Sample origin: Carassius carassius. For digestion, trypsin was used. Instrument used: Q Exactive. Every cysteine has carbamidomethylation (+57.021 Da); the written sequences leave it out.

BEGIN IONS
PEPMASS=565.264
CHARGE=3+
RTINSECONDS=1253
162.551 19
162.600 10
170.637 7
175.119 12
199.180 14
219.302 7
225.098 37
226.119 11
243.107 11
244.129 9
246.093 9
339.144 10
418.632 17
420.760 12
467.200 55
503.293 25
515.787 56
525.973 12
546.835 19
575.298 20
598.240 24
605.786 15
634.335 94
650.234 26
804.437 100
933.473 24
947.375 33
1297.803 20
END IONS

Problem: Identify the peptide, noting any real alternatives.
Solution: SHNQMYEGIMNNKK
Assignment confidence: firm

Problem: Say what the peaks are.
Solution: y7 (804.44); y5 (634.34); b4 (467.20); b2 (225.10); b8 (947.38); y4 (503.29); b5 (598.24); y8 (933.47); y10-NH3++ (605.79); int NQ (243.11); b3 (339.14); int MN (246.09)